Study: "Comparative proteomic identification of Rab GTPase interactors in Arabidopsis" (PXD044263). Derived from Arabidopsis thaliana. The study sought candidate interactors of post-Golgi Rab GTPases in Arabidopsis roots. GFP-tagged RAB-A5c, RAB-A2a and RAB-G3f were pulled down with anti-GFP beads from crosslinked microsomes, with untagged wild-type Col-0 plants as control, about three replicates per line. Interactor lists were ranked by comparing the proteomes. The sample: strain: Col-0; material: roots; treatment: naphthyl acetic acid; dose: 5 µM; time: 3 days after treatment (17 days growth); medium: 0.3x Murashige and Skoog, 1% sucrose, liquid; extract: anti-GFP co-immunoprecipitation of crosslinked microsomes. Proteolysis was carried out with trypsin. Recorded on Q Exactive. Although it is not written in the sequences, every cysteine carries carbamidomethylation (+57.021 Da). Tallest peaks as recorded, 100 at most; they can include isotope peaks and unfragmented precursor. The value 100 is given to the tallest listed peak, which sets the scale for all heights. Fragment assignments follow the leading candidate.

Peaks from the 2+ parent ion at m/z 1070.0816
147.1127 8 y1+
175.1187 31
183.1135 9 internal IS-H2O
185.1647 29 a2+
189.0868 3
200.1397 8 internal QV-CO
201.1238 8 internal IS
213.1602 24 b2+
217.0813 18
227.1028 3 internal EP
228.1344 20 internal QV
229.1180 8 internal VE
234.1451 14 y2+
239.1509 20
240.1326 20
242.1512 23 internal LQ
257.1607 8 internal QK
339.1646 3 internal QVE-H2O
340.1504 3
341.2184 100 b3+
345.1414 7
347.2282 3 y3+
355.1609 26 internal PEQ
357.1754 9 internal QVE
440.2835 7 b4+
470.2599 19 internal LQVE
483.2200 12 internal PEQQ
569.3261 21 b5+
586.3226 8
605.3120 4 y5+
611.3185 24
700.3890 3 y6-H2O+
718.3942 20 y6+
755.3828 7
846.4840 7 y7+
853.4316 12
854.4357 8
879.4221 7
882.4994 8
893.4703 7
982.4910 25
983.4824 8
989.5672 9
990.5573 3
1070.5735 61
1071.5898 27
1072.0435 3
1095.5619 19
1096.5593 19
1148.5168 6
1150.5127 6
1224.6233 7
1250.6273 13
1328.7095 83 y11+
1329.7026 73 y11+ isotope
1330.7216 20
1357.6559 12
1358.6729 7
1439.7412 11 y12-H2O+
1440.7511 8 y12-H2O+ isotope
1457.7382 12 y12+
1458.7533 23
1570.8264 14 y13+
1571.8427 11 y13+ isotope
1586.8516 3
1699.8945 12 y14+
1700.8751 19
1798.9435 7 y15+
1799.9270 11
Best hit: VLQVEIEPEQQKLEEISK (prob. 0.99)
Modifications: none
Calculated mass: 2138.1471 Da
Precursor error: +0.7 ppm
Share of listed intensity explained: 57%
Observed mass: 2138.149 Da